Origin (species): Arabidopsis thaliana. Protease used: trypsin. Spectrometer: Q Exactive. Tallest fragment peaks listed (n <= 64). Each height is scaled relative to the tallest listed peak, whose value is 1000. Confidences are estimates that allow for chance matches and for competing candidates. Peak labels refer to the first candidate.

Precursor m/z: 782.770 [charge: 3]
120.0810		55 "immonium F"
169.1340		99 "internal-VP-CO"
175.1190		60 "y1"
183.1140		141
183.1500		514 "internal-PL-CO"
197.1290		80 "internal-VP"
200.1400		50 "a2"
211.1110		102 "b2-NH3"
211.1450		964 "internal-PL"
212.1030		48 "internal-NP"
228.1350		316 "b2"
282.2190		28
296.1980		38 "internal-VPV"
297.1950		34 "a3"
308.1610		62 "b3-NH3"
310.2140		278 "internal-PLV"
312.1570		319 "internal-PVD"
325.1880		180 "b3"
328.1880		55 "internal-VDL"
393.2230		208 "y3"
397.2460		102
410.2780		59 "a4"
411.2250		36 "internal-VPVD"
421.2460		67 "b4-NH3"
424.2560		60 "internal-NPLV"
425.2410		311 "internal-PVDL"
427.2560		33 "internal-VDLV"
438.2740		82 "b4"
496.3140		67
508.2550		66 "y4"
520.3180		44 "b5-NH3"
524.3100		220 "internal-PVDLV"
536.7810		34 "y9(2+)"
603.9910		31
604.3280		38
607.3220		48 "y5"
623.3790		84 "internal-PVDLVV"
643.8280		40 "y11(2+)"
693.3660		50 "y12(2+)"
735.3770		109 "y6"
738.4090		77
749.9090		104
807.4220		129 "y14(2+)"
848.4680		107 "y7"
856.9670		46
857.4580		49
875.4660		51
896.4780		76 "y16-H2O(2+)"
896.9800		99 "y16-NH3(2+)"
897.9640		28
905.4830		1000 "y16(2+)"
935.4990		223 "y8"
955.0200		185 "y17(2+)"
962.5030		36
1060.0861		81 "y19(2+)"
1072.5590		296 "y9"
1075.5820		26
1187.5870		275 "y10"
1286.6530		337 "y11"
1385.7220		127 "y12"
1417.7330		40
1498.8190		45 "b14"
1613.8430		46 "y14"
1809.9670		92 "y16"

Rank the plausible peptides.
INPLVPVDLVVDHSIQVDFAR (very high, 99%)

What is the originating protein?
Aconitate hydratase 2, mitochondrial (ACO2, Q94A28), residues 215 to 235; the same sequence is also encoded elsewhere (other genes: 2).

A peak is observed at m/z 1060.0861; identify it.
The peak at m/z 1060.0861 belongs to y19(2+), i.e. the last 19 residues (PLVPVDLVVDHSIQVDFAR), charge 2+.

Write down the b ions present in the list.
b2, b3, b4 and b14.